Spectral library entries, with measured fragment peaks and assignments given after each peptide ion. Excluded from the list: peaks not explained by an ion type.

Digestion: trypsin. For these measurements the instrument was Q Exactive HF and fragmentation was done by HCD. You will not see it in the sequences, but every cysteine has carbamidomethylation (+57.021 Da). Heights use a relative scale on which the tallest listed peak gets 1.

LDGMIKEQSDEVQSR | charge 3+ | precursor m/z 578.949
	[102.055,0.07] immonium E
	[104.053,0.06] immonium M
	[175.119,0.18] y1
	[189.070,0.06] internal GM
	[201.123,0.82] a2
	[229.118,0.76] b2
	[242.185,0.10] internal IK
	[262.150,0.11] y2
	[286.141,0.37] b3
	[304.097,0.36] internal DGM
	[373.181,0.06] y3-NH3
	[389.186,0.08] a4
	[390.212,0.50] y3
	[399.167,0.08] b4-H2O
	[417.180,0.08] b4
	[489.273,0.42] y4
	[594.285,0.11] y10-H2O++
	[600.307,0.06] y5-H2O
	[603.293,0.58] y10++
	[618.324,0.42] y5
	[659.828,0.30] y11++
	[725.359,0.05] y12++
	[733.347,0.35] y6
	[745.360,0.05] y13-NH3++
	[753.865,1.00] y13++
	[802.377,0.22] y7-H2O
	[802.864,0.09] y14-NH3++
	[811.374,0.65] y14++
	[820.372,0.47] y7
	[948.434,0.33] y8
	[1059.463,0.08] y9-H2O
	[1077.473,0.57] y9
	[1205.580,0.23] y10
Confidence in the match: 0.99